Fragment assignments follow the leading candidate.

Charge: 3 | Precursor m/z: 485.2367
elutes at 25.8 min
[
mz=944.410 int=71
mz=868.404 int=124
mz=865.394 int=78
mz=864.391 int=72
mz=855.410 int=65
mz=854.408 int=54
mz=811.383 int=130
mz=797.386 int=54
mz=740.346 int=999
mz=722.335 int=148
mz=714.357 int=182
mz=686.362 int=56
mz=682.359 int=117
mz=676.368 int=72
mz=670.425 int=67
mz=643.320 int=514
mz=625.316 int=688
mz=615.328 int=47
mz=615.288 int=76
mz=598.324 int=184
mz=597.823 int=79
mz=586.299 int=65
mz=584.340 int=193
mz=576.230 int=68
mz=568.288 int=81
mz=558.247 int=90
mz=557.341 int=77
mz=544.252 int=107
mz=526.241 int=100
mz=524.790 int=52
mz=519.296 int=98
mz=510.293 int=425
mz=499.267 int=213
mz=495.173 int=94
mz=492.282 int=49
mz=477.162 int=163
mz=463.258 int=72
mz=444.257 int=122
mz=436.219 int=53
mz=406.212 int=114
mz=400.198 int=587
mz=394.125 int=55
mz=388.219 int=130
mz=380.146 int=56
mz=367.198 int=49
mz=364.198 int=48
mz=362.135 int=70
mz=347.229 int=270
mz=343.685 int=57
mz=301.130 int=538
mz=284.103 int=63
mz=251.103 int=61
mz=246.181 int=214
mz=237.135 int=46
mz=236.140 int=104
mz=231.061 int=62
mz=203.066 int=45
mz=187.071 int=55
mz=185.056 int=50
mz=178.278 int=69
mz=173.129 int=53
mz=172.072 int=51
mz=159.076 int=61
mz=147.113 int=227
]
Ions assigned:
147.113,y1
246.181,y2
347.229,y3
510.293,y4
625.316,y5
740.346,y6
811.383,y7
868.404,y8
301.130,b2
400.198,b3
499.267,b4
586.299,b5
643.320,b6
714.357,b7
944.410,b9
492.282,y4-H2O
722.335,y6-H2O
568.288,b5-H2O
615.328,a6
686.362,a7
159.076,int(AD-CO)
187.071,int(AD)
203.066,int(DD-CO)
231.061,int(DD)
237.135,int(HV)
362.135,int(DYT-H2O)
380.146,int(DYT)
394.125,int(DDY)
495.173,int(DDYT)
Interpretation: YHVVSGADDYTVK 99%
PTMs: none
Backbone bonds with an ion: 11 of 12

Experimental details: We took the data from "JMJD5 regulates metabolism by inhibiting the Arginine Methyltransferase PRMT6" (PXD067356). The study's record names Homo sapiens and Mus musculus. Sample details: genotype: JMJD5 wild type. Cleaved with trypsin. The peptide ions were fragmented by HCD; the mass spectrometer was Orbitrap Fusion Lumos.